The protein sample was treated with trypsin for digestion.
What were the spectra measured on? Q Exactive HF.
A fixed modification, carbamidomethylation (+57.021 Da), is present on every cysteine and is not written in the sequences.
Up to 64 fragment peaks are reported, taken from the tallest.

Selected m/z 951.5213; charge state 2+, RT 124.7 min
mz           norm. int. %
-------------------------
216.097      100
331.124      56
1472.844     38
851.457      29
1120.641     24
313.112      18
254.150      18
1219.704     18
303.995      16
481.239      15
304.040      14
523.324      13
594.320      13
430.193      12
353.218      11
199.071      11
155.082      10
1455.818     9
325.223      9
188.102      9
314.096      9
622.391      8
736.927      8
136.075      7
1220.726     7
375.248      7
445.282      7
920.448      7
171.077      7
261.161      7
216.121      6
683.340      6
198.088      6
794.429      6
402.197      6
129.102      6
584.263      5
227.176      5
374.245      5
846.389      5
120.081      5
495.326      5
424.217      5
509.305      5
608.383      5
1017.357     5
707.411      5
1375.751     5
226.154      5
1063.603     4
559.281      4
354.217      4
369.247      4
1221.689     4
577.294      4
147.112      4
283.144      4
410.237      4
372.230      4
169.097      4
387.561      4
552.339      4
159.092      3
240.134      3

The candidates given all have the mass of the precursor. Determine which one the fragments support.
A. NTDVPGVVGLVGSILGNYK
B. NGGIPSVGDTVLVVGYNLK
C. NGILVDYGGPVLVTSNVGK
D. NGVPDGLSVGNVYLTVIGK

A - NTDVPGVVGLVGSILGNYK. A count of matched b and y ions gives 17 for A, 3 for B, 1 for C and 2 for D.

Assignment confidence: 99%
Peaks accounted for:
147.112,y1
424.217,y3
481.239,y4
594.320,y5
707.411,y6
794.429,y7
851.457,y8
1063.603,y10
1120.641,y11
1219.704,y12
1472.844,y15
736.927,y15^2
216.097,b2
331.124,b3
430.193,b4
584.263,b6
683.340,b7
129.102,y1-H2O
577.294,y5-NH3
1455.818,y15-NH3
198.088,b2-H2O
199.071,b2-NH3
313.112,b3-H2O
314.096,b3-NH3
188.102,a2
402.197,a4
155.082,internal-PG
227.176,internal-IL
254.150,internal-VPG
353.218,internal-VPGV
369.247,internal-VVGL
410.237,internal-PGVVG
523.324,internal-PGVVGL
136.075,imm. Y